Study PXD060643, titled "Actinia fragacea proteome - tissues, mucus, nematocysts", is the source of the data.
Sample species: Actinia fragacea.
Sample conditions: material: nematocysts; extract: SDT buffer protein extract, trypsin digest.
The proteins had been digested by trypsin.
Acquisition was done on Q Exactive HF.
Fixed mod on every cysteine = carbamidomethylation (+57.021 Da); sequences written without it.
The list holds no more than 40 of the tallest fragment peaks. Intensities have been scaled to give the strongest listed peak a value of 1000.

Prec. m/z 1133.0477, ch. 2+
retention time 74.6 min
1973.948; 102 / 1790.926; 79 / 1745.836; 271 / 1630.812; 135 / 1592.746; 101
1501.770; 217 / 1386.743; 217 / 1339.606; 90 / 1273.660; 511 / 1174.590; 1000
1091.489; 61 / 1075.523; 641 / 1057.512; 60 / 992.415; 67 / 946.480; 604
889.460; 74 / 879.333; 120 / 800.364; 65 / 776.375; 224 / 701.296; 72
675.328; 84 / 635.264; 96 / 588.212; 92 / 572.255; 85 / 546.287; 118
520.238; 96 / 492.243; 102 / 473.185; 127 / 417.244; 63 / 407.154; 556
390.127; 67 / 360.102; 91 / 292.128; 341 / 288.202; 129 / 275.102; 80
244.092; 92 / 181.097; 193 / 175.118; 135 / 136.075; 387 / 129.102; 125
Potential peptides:
1. YQDIDEDLVIEGLTEDEIR 40%
2. YQDIDEDLIVEGLTEDEIR 35%
Peak identities, taking the likeliest candidate: 175.12 y1 +R; 288.20 y2 +I; 417.24 y3 +E; 1174.59 y10; 1273.66 y11 +V; 1386.74 y12 +L; 1501.77 y13 +D; 1630.81 y14 +E; 1745.84 y15 +D; 1973.95 y17 +DI; 292.13 b2 +YQ; 407.15 b3 +D; 520.24 b4 +I; 635.26 b5 +D; 879.33 b7 +ED; 992.42 b8 +L; 1091.49 b9 +V; 275.10 b2-NH3; 390.13 b3-NH3; 492.24 a4; 244.09 int(QD); 360.10 int(DED); 473.19 int(DIDE); 136.08 Y immonium